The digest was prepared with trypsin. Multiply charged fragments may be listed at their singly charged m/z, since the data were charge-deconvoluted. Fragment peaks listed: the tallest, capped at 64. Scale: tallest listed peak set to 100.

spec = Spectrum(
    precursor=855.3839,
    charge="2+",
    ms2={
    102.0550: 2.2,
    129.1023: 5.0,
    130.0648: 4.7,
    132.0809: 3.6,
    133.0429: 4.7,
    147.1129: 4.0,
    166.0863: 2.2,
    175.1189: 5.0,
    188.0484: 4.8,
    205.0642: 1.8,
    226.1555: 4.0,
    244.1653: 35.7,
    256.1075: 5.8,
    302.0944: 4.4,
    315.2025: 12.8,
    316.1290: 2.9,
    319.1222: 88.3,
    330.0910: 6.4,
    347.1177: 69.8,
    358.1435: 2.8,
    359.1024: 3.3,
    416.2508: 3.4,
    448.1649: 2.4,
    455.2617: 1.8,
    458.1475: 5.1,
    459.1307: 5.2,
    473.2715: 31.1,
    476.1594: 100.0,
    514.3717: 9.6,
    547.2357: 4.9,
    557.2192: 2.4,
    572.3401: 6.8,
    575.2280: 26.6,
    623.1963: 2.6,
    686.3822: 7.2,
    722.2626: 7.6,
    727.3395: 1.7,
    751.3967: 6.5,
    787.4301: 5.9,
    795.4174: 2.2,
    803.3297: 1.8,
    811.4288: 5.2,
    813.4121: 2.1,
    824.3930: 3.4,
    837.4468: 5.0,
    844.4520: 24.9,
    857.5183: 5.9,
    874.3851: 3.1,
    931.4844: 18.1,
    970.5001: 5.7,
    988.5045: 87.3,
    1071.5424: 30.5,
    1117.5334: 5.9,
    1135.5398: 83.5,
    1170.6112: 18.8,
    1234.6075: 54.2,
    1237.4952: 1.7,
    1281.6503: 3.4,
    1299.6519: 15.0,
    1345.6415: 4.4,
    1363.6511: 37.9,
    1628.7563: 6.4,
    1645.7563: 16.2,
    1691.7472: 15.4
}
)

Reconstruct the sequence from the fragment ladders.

Neutral mass 1708.753 Da (precursor m/z 855.3839, 2+).

Stepping through the y ions from the C-terminus, beginning from water plus a proton (19.018):
y1 147.1129: +128.0951 = K
y2 244.1653: +97.0524 = P
y3 315.2025: +71.0372 = A
y4 416.2508: +101.0483 = T
y5 473.2715: +57.0207 = G
y6 572.3401: +99.0686 = V
y7 686.3822: +114.0421 = N
y8 787.4301: +101.0479 = T
y9 844.4520: +57.0219 = G
y10 931.4844: +87.0324 = S
y11 988.5045: +57.0201 = G
y12 1135.5398: +147.0353 = M(+15.99)
y13 1234.6075: +99.0677 = V
y14 1363.6511: +129.0436 = E
Whole peptide (MH+) minus the last y ion: 346.11 = a gap consistent with C(+57.02) + W

From the N-terminus, the b series, with one proton (1.007) as its origin:
b2 347.1177: +346.1104 = a gap consistent with C(+57.02) + W
b3 476.1594: +129.0417 = E
b4 575.2280: +99.0686 = V
b5 722.2626: +147.0346 = M(+15.99)
b? 1237.4952: +515.2326 = a gap, not read here

Partial sequence: <gap 346.1104>EVM[Oxidation]GSGTNVGTAPK.

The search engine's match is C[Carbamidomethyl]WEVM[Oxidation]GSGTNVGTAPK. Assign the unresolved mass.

The gap of 346.1104 is C[Carbamidomethyl]W, calculated 346.110.
Whole peptide: calculated 1708.755 Da, measured 1708.753.

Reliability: near certain
Assigned peaks:
102.0550	Imm-E
129.1023	y1-H2O
133.0429	a1
147.1129	y1
205.0642	int. M[Oxidation]G
226.1555	y2-H2O
244.1653	y2
315.2025	y3
316.1290	int. WE
319.1222	a2
347.1177	b2
416.2508	y4
448.1649	a3
455.2617	y5-H2O
458.1475	b3-H2O
473.2715	y5
476.1594	b3
547.2357	a4
557.2192	b4-H2O
572.3401	y6
575.2280	b4
686.3822	y7
722.2626	b5
787.4301	y8
844.4520	y9
931.4844	y10
970.5001	y11-H2O
988.5045	y11
1071.5424	y12-CH4SO
1117.5334	y12-H2O
1135.5398	y12
1170.6112	y13-CH4SO
1234.6075	y13
1237.4952	b11
1299.6519	y14-CH4SO
1345.6415	y14-H2O
1363.6511	y14